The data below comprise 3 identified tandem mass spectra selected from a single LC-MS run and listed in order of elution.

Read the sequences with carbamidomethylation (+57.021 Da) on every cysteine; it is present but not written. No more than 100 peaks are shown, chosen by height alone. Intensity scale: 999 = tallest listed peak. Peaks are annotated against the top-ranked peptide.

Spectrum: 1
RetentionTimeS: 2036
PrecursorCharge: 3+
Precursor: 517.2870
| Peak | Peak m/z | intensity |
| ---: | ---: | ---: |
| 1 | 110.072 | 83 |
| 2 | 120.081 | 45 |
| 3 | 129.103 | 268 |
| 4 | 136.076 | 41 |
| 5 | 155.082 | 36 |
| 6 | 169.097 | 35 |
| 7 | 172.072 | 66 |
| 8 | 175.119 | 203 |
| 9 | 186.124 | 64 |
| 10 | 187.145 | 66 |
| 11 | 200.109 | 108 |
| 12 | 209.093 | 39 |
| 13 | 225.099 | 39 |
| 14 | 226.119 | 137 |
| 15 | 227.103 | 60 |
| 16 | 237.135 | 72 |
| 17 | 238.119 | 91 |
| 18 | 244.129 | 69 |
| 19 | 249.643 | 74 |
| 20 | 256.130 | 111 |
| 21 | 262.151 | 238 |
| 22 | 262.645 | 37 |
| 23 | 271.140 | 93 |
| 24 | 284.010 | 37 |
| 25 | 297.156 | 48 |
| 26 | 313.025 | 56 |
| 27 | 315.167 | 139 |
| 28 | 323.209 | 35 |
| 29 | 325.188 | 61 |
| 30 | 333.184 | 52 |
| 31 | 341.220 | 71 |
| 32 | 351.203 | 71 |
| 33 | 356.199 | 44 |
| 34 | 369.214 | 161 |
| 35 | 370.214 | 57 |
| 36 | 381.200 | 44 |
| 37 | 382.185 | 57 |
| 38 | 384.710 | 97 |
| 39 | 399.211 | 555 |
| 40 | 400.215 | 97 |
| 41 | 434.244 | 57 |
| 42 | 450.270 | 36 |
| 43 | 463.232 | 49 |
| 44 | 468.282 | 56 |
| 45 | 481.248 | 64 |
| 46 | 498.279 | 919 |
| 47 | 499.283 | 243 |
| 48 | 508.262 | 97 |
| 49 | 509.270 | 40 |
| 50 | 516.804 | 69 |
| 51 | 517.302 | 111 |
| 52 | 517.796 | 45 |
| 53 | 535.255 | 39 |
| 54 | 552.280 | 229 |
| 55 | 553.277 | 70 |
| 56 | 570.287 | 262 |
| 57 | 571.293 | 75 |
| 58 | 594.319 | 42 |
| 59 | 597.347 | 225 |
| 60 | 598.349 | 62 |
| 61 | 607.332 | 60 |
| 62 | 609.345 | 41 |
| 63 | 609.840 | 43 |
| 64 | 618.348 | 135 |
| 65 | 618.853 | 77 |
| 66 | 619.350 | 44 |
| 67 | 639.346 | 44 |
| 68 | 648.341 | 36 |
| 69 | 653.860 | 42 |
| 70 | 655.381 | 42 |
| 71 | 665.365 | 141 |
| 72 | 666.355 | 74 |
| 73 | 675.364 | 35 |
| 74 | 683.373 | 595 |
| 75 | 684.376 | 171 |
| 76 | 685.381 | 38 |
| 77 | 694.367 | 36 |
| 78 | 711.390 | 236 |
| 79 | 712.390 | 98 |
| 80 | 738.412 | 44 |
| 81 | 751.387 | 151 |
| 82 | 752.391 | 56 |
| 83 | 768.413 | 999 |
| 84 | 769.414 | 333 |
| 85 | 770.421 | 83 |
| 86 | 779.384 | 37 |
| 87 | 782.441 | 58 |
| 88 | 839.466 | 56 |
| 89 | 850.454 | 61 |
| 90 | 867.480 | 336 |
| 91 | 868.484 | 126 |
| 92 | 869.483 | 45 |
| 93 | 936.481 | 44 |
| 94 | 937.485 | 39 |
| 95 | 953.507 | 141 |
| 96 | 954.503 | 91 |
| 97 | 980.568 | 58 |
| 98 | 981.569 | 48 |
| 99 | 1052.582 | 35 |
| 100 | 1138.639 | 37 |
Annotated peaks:
768.413: y7
498.279: y4
683.373: b7
399.211: y3
867.480: y8
769.414: y7 iso1
570.287: b6
499.283: y4 iso1
262.151: y2
711.390: y6
552.280: b6-18
597.347: y5
175.119: y1
684.376: b7 iso1
369.214: int PGTL
751.387: y7-17
953.507: b10
665.365: b7-18
315.167: b3
226.119: b2-18
618.348: y12(2+)
868.484: y8 iso1
256.130: int PGT
200.109: y3(2+)
712.390: y6 iso1
384.710: y7(2+)
400.215: y3 iso1
271.140: int VGN
238.119: int PGT-18
954.503: b10 iso1
110.072: imm(H)
770.421: y7 iso2
618.853: y12(2+) iso1
571.293: b6 iso1
249.643: y4(2+)
237.135: int VH
244.129: b2
172.072: int GN
481.248: y4-17
598.349: y5 iso1
850.454: y8-17
227.103: b2-17
782.441: b8
980.568: y9
382.185: y3-17
434.244: y8(2+)
370.214: int PGTL iso1
468.282: int PGTLV
752.391: y7-17 iso1
839.466: b9
333.184: b7-18(2+)
297.156: b3-18
981.569: y9 iso1
869.483: y8 iso2
619.350: y12(2+) iso2
356.199: y6(2+)
936.481: b10-17
381.200: y3-18
609.840: y12-17(2+)
653.860: y13(2+)
655.381: a7
609.345: y12-18(2+)
225.099: int HS
937.485: b10-17 iso1
685.381: b7 iso2
1138.639: y11
155.082: int PG
694.367: y6-17
169.097: int AP
1052.582: b11
Possible peptides:
  KDAPGTLVGNVVHSR | firm, 99%

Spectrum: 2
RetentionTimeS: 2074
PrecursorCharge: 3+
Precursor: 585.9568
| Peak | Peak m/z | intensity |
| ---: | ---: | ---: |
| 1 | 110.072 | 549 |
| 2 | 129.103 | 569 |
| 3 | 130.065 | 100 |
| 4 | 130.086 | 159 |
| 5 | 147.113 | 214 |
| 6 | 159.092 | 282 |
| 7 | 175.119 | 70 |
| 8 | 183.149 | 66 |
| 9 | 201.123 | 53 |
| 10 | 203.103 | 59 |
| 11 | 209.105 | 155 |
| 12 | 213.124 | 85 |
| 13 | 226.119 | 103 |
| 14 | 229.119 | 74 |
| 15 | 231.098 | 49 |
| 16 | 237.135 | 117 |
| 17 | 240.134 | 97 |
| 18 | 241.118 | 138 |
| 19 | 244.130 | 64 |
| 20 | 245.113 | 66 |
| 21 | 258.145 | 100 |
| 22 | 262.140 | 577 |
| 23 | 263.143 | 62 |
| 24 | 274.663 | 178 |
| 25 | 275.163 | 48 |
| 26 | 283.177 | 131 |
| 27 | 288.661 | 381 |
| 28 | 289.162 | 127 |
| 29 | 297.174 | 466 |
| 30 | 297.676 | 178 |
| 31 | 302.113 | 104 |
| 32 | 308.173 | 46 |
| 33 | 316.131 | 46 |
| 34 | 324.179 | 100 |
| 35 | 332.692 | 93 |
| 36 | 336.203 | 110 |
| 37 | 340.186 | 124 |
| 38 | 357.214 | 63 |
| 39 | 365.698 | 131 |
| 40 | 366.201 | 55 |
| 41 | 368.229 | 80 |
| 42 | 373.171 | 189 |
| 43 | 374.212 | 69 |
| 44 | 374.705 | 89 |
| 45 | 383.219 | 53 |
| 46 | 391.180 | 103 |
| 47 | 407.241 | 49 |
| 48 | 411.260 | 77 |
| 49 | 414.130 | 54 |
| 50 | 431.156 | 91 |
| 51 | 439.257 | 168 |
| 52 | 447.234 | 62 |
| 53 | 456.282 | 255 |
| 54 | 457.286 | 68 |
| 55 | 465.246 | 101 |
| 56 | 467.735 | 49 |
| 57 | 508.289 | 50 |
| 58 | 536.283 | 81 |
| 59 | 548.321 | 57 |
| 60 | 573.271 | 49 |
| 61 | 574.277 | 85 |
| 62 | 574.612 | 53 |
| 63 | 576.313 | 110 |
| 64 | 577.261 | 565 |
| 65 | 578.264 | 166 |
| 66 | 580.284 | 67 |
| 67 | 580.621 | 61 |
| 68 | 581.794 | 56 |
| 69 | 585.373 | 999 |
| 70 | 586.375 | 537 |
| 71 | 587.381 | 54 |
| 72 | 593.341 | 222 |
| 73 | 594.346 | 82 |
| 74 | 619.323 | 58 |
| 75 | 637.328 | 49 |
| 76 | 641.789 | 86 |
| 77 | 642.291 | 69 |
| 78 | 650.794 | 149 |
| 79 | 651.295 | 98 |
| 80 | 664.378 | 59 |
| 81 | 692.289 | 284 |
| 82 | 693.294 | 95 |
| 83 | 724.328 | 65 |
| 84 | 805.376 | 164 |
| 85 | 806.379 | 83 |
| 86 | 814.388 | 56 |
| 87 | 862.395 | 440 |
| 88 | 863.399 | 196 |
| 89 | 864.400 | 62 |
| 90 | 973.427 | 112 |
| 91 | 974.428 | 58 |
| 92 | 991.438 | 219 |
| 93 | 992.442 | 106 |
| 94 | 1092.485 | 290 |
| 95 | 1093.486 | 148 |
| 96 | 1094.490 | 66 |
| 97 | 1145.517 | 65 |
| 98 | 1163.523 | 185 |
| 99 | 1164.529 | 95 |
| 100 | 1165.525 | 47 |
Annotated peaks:
262.140: y2
129.103: y1-18
577.261: y4
110.072: imm(H)
297.174: b5(2+)
862.395: y7
288.661: b5-17(2+)
1092.485: y9
692.289: y5
159.092: imm(W)
456.282: b4
593.341: b5
991.438: y8
147.113: y1
863.399: y7 iso1
373.171: y3-18
1163.523: y10
297.676: b5(2+) iso1
439.257: b4-17
578.264: y4 iso1
805.376: y6
130.086: y1-17
209.105: int HA
650.794: y11(2+)
1093.486: y9 iso1
241.118: b2-17
289.162: b5-17(2+) iso1
340.186: b3-17
237.135: int VH
973.427: y8-18
576.313: b5-17
336.203: int VVH
992.442: y8 iso1
302.113: int DW
391.180: y3
465.246: int EVVH
324.179: b6-17(2+)
258.145: b2
651.295: y11(2+) iso1
240.134: b2-18
1164.529: y10 iso1
693.294: y5 iso1
332.692: b6(2+)
431.156: int DWE
374.705: b7-17(2+)
641.789: y11-18(2+)
806.379: y6 iso1
594.346: b5 iso1
229.119: int EV
642.291: y11-18(2+) iso1
374.212: b7-18(2+)
457.286: b4 iso1
580.284: precursor-17(3+)
245.113: y2-17
1094.490: y9 iso2
1145.517: y10-18
244.130: y2-18
357.214: b3
263.143: y2 iso1
864.400: y7 iso2
580.621: precursor-17(3+) iso1
203.103: int TE-28
664.378: b6
974.428: y8-18 iso1
814.388: y14(2+)
581.794: b11-17(2+)
201.123: int EV-28
383.219: b7(2+)
467.735: b9-17(2+)
231.098: int TE
407.241: int VVHA
1165.525: y10 iso2
316.131: int WE
308.173: int VHA
Possible peptides:
  KEVVHATEGLDWEDK | firm, 99%

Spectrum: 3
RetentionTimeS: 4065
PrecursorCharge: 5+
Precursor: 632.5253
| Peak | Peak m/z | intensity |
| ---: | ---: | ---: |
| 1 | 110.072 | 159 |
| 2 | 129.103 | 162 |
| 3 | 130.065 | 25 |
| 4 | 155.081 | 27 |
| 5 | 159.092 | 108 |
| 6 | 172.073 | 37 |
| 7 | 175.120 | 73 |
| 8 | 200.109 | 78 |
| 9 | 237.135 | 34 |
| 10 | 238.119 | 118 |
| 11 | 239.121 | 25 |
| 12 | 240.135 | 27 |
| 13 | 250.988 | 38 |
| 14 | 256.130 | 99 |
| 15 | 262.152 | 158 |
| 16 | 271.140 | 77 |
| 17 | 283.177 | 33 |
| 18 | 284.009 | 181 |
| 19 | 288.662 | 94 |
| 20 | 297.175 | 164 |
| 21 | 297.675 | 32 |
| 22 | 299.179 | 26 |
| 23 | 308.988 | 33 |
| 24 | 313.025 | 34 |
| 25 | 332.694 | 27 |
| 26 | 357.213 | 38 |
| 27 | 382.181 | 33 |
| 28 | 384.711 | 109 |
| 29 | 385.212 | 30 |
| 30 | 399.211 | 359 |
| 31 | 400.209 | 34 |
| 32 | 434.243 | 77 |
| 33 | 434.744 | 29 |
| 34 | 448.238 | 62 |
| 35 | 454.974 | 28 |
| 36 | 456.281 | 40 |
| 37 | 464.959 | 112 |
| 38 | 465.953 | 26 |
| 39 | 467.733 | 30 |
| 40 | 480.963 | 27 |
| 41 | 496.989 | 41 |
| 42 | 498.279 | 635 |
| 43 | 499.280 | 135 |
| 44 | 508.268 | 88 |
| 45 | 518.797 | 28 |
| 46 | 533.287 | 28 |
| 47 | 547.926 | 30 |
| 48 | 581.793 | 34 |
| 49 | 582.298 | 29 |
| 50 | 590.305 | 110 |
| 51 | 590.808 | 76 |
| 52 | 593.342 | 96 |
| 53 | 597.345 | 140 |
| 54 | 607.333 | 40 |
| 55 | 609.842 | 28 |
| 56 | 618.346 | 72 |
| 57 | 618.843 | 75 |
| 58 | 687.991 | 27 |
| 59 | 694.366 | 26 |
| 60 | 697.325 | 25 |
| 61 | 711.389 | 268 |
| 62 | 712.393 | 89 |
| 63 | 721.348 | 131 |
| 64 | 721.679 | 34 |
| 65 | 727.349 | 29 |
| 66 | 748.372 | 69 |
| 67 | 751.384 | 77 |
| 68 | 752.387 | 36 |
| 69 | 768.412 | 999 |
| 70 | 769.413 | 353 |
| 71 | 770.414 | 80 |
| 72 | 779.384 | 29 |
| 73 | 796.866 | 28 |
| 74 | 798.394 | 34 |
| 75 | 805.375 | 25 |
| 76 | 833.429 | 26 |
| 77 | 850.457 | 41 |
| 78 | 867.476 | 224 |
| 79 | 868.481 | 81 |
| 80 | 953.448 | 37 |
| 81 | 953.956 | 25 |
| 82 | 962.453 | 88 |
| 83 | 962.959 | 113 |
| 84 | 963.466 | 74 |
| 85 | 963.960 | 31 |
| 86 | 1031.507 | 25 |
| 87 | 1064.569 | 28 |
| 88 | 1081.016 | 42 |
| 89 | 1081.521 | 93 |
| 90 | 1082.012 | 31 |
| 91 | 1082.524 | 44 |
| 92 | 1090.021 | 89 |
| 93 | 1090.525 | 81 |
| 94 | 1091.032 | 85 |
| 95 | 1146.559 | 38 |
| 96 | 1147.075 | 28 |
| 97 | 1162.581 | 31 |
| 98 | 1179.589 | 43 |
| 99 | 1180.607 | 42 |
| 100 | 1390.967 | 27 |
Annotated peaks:
768.412: y7
498.279: y4
399.211: y3
769.413: y7 iso1
711.389: y6
867.476: y8
297.175: b5(2+)
110.072: imm(H)
262.152: y2
597.345: y5
499.280: y4 iso1
238.119: int PGT-18
962.959: b17(2+) iso1
590.305: b11(2+)
384.711: y7(2+)
159.092: imm(W)
256.130: int PGT
593.342: b5
288.662: b5-17(2+)
1081.521: b20-17(2+)
712.393: y6 iso1
1090.021: b20(2+)
962.453: b17(2+)
1091.032: b20(2+) iso2
1090.525: b20(2+) iso1
868.481: y8 iso1
770.414: y7 iso2
200.109: y3(2+)
434.243: y8(2+)
751.384: y7-17
271.140: int VGN
590.808: b11(2+) iso1
618.843: y12(2+) iso1
963.466: b17(2+) iso2
175.120: y1
618.346: y12(2+)
1179.589: b11
1081.016: b20-18(2+)
850.457: y8-17
456.281: b4
357.213: b3
1146.559: b21(2+)
953.448: b17-18(2+)
172.073: int GN
752.387: y7-17 iso1
237.135: int VH
581.793: b11-17(2+)
382.181: y3-17
297.675: b5(2+) iso1
963.960: b17(2+) iso3
1162.581: b11-17
467.733: b9-17(2+)
385.212: y7(2+) iso1
434.744: y8(2+) iso1
582.298: b11-17(2+) iso1
1064.569: b10
796.866: b14-17(2+)
609.842: y12-17(2+)
240.135: b2-18
155.081: int PG
332.694: b6(2+)
299.179: y5(2+)
694.366: y6-17
239.121: int PGT-18 iso1
953.956: b17-18(2+) iso1
805.375: b14(2+)
Possible peptides:
  KEVVHATEGLDWEDKDAPGTLVGNVVHSR | firm, 99%

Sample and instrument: The analysed material came from Homo sapiens. Fragmentation type: HCD.